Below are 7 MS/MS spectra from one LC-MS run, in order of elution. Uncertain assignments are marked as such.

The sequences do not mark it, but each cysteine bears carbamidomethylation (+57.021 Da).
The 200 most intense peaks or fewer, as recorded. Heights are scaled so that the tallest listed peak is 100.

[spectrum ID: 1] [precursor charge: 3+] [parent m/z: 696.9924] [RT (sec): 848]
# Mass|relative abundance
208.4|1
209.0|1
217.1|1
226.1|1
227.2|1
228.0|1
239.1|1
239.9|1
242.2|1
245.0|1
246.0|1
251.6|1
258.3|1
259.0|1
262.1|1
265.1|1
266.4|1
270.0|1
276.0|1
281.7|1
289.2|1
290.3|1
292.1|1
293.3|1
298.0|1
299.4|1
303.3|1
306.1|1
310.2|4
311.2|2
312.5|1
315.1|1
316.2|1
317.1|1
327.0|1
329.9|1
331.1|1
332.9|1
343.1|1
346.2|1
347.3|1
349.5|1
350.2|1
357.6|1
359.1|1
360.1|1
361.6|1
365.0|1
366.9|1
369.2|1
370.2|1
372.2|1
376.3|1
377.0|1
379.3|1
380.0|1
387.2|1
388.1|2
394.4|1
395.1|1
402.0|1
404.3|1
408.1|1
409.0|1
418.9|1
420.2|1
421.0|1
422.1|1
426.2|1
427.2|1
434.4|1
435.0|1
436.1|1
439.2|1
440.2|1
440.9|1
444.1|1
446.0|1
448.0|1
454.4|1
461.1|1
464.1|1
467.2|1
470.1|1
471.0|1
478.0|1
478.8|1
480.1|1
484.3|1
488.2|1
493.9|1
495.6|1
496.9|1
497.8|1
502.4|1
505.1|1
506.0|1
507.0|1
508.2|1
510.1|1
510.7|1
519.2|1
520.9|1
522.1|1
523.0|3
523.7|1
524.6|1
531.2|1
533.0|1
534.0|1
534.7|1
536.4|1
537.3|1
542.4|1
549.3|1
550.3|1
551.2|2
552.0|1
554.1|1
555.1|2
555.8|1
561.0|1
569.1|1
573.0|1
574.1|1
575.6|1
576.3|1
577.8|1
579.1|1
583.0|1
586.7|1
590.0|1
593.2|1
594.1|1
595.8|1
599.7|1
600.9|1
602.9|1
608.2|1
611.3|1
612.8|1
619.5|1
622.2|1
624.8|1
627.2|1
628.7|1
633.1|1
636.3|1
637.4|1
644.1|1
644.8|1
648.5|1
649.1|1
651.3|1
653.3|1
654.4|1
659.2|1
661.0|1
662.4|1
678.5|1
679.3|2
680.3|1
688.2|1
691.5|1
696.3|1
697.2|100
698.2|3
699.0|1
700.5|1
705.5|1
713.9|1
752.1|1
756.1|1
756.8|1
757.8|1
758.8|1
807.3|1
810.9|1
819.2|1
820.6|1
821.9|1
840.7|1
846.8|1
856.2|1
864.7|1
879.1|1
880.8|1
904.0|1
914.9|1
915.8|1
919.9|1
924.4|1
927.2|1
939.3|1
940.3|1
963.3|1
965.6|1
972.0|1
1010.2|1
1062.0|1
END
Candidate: IQHAEKEENAPEHQDADK 0.90
Species: Bacillus subtilis; Stretches of unproven order: I1-Q2, E5-A10, P11-D15, D17-K18
Labelled peaks: 242.2 [b2+] | 262.1 [y2+] | 316.2 [y3-NH3+] | 379.3 [b3+] | 820.6 [y14++] | 856.2 [y15++] | 879.1 [b15++] | 924.4 [y16++] | 939.3 [y8+] | 940.3 [y8+ iso1]

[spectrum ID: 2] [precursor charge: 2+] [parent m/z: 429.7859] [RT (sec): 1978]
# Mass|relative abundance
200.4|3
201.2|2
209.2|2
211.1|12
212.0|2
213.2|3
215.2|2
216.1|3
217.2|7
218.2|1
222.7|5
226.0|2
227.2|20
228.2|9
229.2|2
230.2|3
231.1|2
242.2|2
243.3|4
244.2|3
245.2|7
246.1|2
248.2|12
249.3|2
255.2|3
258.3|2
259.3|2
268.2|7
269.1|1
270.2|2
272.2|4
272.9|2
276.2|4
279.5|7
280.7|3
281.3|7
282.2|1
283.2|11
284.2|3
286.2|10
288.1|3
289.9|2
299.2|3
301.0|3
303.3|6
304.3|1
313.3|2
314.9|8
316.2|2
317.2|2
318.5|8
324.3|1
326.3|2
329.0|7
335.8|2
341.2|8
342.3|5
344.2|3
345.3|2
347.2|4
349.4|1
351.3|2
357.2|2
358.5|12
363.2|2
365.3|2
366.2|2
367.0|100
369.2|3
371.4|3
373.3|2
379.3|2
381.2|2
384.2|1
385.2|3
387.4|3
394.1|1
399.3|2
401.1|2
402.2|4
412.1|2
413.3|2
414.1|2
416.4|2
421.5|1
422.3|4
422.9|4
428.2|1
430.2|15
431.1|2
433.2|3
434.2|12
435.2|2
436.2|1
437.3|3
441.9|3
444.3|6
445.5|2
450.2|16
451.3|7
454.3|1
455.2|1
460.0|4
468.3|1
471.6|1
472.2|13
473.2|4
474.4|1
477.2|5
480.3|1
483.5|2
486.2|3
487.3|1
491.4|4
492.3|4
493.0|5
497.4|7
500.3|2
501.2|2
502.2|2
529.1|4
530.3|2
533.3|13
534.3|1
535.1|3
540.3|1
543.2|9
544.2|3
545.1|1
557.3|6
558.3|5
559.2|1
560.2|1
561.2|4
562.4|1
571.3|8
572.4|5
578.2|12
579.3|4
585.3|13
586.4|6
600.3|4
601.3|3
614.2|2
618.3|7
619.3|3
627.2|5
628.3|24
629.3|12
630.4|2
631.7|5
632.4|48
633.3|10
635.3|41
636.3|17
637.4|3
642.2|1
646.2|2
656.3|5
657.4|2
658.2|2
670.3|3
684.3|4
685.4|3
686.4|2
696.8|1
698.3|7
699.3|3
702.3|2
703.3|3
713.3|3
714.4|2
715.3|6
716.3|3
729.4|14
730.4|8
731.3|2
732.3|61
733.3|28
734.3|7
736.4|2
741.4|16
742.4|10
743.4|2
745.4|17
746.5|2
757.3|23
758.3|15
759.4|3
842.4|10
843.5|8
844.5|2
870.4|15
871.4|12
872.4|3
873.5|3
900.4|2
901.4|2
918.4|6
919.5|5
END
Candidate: IIVVSVTK 0.90
Species: Bacillus subtilis; Stretches of unproven order: T7-K8
Labelled peaks: 227.2 [b2+] | 248.2 [y2+] | 326.3 [b3+] | 347.2 [y3+] | 434.2 [y4+] | 435.2 [y4+ iso1] | 533.3 [y5+] | 534.3 [y5+ iso1] | 632.4 [y6+] | 633.3 [y6+ iso1] | 745.4 [y7+] | 746.5 [y7+ iso1]

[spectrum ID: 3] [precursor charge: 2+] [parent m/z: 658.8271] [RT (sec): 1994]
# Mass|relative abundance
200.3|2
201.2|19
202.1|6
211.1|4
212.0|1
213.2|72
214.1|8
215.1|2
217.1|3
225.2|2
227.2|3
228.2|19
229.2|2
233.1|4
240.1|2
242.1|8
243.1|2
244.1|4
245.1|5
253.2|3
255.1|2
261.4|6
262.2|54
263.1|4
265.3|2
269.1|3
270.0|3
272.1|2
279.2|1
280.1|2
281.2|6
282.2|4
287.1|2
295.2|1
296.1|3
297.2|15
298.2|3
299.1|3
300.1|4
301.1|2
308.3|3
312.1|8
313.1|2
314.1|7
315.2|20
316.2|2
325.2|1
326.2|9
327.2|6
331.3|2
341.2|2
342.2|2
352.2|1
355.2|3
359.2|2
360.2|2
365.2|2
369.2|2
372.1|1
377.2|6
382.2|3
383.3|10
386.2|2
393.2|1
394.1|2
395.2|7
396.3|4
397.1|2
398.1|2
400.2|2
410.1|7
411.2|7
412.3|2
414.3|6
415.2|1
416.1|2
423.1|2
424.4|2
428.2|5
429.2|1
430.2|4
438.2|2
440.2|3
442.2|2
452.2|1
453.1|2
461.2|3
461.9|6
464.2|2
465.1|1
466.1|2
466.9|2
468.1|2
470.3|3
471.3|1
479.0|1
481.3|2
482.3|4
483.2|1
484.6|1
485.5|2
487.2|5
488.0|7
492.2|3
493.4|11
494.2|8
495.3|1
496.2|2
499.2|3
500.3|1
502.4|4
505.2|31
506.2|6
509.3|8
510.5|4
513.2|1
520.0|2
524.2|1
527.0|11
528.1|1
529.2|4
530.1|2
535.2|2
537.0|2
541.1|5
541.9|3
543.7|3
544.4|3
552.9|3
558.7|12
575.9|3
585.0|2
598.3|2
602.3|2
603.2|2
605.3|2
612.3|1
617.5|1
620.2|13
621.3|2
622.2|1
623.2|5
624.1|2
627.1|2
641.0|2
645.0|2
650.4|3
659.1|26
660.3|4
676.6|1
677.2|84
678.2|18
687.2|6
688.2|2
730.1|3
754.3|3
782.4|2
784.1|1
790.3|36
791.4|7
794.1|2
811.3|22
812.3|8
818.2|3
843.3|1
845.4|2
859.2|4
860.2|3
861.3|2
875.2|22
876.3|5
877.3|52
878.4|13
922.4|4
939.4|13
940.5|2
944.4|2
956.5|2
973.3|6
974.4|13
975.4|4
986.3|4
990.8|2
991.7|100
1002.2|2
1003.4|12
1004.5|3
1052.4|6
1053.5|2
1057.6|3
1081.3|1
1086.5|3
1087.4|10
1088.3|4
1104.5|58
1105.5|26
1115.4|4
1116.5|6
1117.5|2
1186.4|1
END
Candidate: SLLQGMEM[Oxidation]VHR 0.55; SLLQGM[Oxidation]EMVHR 0.35
Positional isomers that this scan does not fully resolve.
Species: Bacillus subtilis
Labelled peaks for the leading candidate: 201.2 [b2+] | 312.1 [y2+] | 314.1 [b3+] | 411.2 [y3+] | 412.3 [y3+ iso1] | 414.3 [a4+] | 482.3 [b5-NH3+] | 483.2 [b5-NH3+ iso1] | 493.4 [y8-H2O++] | 499.2 [b5+] | 500.3 [b5+ iso1] | 875.2 [y7+] | 876.3 [y7+ iso1] | 1003.4 [y8+] | 1004.5 [y8+ iso1] | 1116.5 [y9+] | 1117.5 [y9+ iso1]

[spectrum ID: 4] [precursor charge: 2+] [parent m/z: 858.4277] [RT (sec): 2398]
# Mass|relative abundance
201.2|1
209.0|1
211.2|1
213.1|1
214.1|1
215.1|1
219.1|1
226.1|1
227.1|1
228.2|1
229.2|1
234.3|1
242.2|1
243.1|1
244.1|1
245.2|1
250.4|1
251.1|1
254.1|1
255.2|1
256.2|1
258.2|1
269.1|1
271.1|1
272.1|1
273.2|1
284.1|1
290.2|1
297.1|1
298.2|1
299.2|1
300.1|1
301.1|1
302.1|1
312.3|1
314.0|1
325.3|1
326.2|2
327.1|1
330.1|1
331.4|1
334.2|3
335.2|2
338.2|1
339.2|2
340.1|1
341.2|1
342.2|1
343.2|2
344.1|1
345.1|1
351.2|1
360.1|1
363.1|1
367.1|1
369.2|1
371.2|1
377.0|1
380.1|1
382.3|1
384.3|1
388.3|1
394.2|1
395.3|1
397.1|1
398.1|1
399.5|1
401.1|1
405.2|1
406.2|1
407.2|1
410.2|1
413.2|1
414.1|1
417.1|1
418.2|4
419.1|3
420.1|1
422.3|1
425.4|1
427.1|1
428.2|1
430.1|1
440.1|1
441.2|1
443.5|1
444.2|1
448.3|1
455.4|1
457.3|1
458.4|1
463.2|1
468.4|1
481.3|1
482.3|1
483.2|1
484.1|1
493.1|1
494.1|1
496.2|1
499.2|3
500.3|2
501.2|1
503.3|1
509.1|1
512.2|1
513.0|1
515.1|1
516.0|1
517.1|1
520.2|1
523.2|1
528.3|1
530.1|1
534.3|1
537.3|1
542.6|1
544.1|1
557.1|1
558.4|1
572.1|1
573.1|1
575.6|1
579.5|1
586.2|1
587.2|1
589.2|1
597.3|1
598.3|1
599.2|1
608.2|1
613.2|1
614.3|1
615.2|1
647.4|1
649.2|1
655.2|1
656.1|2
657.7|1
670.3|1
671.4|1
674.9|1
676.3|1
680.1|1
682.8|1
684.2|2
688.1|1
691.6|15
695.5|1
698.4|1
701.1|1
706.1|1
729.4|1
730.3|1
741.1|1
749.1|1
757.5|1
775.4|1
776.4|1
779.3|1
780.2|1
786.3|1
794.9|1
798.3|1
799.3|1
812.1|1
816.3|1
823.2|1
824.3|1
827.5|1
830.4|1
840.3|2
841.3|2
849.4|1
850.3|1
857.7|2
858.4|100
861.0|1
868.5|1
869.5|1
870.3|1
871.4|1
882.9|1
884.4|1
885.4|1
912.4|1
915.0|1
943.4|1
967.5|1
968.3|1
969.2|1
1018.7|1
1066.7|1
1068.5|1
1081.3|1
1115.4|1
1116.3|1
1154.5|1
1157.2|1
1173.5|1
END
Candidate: GAGILMCTHVLDTAEK 0.90
Species: Bacillus subtilis; Stretches of unproven order: G1-H9, L11-K16
Labelled peaks: 676.3 [y6+] | 775.4 [y7+]

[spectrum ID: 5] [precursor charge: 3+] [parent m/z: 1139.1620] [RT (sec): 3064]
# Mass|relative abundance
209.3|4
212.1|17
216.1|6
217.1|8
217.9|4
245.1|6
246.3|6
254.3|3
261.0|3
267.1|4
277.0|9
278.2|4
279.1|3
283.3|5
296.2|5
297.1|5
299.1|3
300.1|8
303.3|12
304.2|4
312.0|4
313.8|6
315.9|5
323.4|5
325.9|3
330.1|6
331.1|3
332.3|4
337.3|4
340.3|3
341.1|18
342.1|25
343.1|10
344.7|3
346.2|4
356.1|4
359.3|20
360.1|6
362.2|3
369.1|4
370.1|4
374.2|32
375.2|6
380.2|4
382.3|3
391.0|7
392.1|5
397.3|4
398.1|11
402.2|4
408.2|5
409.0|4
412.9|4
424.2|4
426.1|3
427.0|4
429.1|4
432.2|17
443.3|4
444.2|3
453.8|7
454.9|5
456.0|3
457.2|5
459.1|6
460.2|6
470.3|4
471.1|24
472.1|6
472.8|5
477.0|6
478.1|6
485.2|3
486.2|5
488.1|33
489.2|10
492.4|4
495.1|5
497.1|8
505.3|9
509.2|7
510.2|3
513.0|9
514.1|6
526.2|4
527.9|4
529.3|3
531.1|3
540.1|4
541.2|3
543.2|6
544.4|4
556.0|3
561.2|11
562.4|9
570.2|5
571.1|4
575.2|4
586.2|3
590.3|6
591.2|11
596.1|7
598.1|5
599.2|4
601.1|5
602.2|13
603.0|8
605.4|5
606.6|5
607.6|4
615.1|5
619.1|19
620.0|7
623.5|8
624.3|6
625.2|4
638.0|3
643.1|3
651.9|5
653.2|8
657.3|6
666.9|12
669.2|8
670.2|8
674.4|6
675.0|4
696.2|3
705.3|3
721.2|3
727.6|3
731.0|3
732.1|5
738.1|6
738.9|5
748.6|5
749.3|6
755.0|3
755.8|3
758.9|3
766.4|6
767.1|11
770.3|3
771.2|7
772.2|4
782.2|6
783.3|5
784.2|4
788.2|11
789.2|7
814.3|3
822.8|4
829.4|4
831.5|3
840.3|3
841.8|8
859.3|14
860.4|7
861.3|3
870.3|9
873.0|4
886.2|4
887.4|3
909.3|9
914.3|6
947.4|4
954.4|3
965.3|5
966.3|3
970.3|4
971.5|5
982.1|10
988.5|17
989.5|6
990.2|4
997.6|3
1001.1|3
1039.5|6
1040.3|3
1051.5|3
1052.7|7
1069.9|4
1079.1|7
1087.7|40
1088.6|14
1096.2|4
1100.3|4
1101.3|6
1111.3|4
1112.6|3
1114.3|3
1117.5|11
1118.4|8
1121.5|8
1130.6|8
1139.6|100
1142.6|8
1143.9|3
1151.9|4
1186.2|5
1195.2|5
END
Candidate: NPFEMFFGGSQPNGEDEAESQEEANIEEKR 0.99
Species: Bacillus subtilis; Stretches of unproven order: N1-P2, F6-G8, P12-D16, E17-E19, S20-Q21, K29-R30
Labelled peaks: 212.1 [b2+] | 303.3 [y2+] | 341.1 [b3-H2O+] | 342.1 [b3-NH3+] | 359.3 [b3+] | 360.1 [b3+ iso1] | 432.2 [y3+] | 471.1 [b4-NH3+] | 472.1 [b4-NH3+ iso1] | 488.1 [b4+] | 489.2 [b4+ iso1] | 561.2 [y4+] | 602.2 [b5-NH3+] | 619.1 [b5+] | 620.0 [b5+ iso1] | 666.9 [y11++] | 674.4 [y5+] | 770.3 [y6-H2O+] | 788.2 [y6+] | 789.2 [y6+ iso1] | 831.5 [y14++] | 859.3 [y7+] | 860.4 [y7+ iso1] | 970.3 [b8+] | 988.5 [y8+] | 989.5 [y8+ iso1] | 1087.7 [y19++] | 1114.3 [b10+] | 1117.5 [y9+] | 1118.4 [y9+ iso1] | 1195.2 [y21++]

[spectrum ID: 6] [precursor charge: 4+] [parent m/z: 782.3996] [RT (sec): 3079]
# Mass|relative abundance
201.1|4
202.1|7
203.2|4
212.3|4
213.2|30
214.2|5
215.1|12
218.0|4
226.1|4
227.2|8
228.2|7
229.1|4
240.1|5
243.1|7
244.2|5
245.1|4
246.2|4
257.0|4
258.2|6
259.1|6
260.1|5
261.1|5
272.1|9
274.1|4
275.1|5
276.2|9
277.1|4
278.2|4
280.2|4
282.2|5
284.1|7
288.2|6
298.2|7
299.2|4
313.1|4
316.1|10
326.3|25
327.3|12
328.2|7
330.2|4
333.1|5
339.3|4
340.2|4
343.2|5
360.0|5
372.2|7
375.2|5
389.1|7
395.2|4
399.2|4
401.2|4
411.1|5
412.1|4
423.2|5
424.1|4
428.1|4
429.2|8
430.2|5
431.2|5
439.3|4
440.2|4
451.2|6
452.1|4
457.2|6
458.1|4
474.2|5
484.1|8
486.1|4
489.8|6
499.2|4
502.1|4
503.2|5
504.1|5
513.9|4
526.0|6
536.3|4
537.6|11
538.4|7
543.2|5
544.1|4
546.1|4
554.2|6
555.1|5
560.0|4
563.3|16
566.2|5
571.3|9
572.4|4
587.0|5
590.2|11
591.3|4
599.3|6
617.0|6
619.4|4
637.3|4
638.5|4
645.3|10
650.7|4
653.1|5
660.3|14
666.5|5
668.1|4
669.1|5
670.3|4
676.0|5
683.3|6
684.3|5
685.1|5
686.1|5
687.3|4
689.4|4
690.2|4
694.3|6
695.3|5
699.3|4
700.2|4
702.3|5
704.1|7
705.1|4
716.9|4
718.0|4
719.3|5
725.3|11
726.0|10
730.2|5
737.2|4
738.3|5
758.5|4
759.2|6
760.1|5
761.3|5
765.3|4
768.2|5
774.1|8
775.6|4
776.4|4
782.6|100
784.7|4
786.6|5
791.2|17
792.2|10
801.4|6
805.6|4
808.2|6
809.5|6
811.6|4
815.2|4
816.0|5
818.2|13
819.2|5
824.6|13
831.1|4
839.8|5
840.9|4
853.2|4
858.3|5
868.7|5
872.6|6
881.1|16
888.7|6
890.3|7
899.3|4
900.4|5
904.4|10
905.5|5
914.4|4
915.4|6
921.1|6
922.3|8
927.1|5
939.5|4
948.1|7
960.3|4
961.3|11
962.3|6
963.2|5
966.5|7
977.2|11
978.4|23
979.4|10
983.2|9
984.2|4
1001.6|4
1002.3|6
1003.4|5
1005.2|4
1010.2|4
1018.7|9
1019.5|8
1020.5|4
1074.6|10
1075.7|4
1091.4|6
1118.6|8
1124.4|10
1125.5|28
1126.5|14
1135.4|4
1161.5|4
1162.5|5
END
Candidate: EISVNEHKPLQQMLLFGALCNNSNIEK 0.99
Species: Bacillus subtilis; Stretches of unproven order: E1-I2, E6-L14, F16-G17, I25-K27
Labelled peaks: 215.1 [a2+] | 243.1 [b2+] | 330.2 [b3+] | 389.1 [y3+] | 429.2 [b4+] | 503.2 [y4+] | 543.2 [b5+] | 590.2 [y5+] | 591.3 [y5+ iso1] | 818.2 [y7+] | 819.2 [y7+ iso1] | 824.6 [b14++] | 881.1 [b15++] | 978.4 [y8+] | 979.4 [y8+ iso1] | 983.2 [b17++] | 1018.7 [b18++] | 1091.4 [y9+] | 1162.5 [y10+]

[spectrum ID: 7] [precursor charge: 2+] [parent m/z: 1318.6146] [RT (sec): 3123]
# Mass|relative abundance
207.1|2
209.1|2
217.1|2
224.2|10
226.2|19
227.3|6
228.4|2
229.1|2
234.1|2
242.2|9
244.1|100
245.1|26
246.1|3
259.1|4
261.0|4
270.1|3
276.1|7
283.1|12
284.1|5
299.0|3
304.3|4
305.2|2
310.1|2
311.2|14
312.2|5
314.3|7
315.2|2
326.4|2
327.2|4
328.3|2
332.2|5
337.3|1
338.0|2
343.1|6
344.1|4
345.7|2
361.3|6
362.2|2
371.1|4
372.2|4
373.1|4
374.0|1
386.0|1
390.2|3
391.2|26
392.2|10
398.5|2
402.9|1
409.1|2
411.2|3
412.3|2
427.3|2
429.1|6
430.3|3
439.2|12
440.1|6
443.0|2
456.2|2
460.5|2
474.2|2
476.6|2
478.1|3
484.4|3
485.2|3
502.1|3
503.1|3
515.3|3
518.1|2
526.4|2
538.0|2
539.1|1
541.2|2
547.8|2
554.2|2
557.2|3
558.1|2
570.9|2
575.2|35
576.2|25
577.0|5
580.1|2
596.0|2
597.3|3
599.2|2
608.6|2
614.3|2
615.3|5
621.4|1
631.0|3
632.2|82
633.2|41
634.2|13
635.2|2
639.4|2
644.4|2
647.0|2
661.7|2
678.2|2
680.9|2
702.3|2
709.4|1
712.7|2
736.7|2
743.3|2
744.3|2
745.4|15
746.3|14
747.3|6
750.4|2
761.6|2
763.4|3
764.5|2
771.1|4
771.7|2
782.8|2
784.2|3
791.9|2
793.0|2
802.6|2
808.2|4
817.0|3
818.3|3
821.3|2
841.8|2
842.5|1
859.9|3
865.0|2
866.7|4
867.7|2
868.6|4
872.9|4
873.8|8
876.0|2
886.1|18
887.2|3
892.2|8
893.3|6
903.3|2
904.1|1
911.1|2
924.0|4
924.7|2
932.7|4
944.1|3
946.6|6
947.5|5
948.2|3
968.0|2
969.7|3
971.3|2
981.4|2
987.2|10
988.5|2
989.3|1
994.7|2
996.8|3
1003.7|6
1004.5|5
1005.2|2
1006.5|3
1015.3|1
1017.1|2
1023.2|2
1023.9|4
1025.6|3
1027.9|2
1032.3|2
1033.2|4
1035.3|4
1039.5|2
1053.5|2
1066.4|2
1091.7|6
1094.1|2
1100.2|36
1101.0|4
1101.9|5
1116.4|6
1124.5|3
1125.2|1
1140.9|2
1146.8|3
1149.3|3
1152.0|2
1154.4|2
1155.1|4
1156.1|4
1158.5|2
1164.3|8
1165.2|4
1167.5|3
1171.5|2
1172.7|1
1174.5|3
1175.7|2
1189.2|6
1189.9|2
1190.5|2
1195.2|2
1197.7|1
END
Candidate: YFQPESDRFGDECLFIGPSFPK 0.99
Species: Bacillus subtilis; Stretches of unproven order: Y1-F2, P4-L14, P21-K22
Labelled peaks: 226.2 [y2-H2O+] | 244.1 [y2+] | 283.1 [a2+] | 311.2 [b2+] | 391.2 [y3+] | 411.2 [a3+] | 439.2 [b3+] | 478.1 [y4+] | 575.2 [y5+] | 632.2 [y6+] | 633.2 [y6+ iso1] | 745.4 [y7+] | 892.2 [y8+] | 1006.5 [b8-NH3+]

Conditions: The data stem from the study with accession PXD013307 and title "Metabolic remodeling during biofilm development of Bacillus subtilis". The sample analysed here came from Bacillus subtilis subsp. subtilis NCIB 3610 = ATCC 6051 = DSM 10. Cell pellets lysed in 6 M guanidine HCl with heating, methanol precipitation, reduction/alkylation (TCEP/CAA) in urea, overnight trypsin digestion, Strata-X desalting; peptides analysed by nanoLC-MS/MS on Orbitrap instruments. Recorded for this sample: strain: NCIB 3610; material: pellicle biofilm cells; time: 32 h. The peptides result from digestion with trypsin. Precursors were fragmented using HCD. Expect fragment mass errors of up to 0.5 m/z.